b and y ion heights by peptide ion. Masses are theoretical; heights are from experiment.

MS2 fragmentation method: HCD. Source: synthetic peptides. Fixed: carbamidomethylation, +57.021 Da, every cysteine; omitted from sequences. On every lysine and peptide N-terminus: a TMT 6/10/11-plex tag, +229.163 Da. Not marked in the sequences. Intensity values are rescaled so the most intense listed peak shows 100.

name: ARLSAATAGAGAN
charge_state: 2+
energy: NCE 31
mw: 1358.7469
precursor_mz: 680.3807
mz_array: [133.061, 204.098, 261.119, 301.207, 332.156, 389.178, 400.253, 450.777, 457.308, 460.215, 486.295, 514.806, 550.325, 578.835, 614.354, 728.462, 799.499, 900.546, 971.584, 1028.605, 1099.642, 1156.664, 1227.701]
intensity_array: [25, 8, 5, 4, 4, 4, 3, 6, 3, 3, 9, 23, 42, 82, 100, 3, 5, 4, 9, 5, 8, 6, 4]
annotation: ["y(1)", "y(2)", "y(3)", "b(1)", "y(4)", "y(5)", "b(6)++", "b(7)++", "b(2)", "y(6)", "b(8)++", "b(9)++", "b(10)++", "b(11)++", "b(12)++", "b(5)", "b(6)", "b(7)", "b(8)", "b(9)", "b(10)", "b(11)", "b(12)"]

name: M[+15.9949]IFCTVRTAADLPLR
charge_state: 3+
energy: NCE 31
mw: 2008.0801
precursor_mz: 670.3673
mz_array: [175.119, 498.340, 756.381, 812.923, 816.948, 856.489, 917.991]
intensity_array: [28, 100, 72, 17, 6, 11, 11]
annotation: ["y(1)", "y(4)", "b(11)++", "b(12)++", "y(14)++", "y(8)", "b(14)++"]

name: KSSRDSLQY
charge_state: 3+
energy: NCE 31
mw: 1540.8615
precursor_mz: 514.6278
mz_array: [182.081, 294.218, 310.140, 381.250, 391.196, 516.814, 560.330, 616.872, 680.901, 955.448]
intensity_array: [45, 8, 10, 4, 4, 35, 26, 59, 100, 8]
annotation: ["y(1)", "b(1)++", "y(2)", "b(3)++", "y(6)++", "b(5)++", "b(6)++", "b(7)++", "b(8)++", "y(8)"]

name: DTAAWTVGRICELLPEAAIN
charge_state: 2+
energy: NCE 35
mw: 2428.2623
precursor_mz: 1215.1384
mz_array: [133.061, 246.145, 345.197, 388.219, 446.245, 517.282, 588.319, 614.314, 650.864, 727.398, 730.880, 774.398, 795.401, 851.943, 875.446, 908.485, 957.001, 974.514, 1021.533, 1031.536, 1043.043, 1057.051, 1092.570, 1149.112, 1187.637, 1300.721, 1455.762, 1554.831, 1589.794, 1655.879, 1702.878, 1815.963, 1841.958, 1913.015]
intensity_array: [8, 9, 29, 2, 13, 21, 28, 22, 1, 3, 3, 12, 33, 58, 9, 100, 6, 7, 60, 2, 7, 58, 68, 19, 2, 2, 3, 2, 4, 3, 5, 15, 2, 1]
annotation: ["y(1)", "y(2)", "b(1)", "y(4)", "b(2)", "b(3)", "b(4)", "y(6)", "b(10)++", "y(7)", "b(11)++", "b(5)", "b(12)++", "b(13)++", "b(6)", "b(14)++", "y(17)++", "b(7)", "b(16)++", "b(8)", "y(19)++", "b(17)++", "b(18)++", "b(19)++", "b(9)", "b(10)", "y(13)", "y(14)", "b(12)", "y(15)", "b(13)", "b(14)", "y(16)", "b(15)"]

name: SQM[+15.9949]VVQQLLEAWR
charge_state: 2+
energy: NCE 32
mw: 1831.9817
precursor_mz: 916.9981
mz_array: [175.119, 317.202, 432.235, 445.261, 561.278, 592.296, 674.362, 691.365, 787.446, 790.433, 915.505, 918.492, 1043.563, 1046.550, 1142.632, 1159.634, 1241.700, 1401.761]
intensity_array: [75, 75, 100, 75, 25, 25, 25, 50, 25, 50, 50, 25, 75, 25, 75, 25, 50, 25]
annotation: ["y(1)", "b(1)", "y(3)", "b(2)", "y(4)", "b(3)", "y(5)", "b(4)", "y(6)", "b(5)", "y(7)", "b(6)", "y(8)", "b(7)", "y(9)", "b(8)", "y(10)", "b(10)"]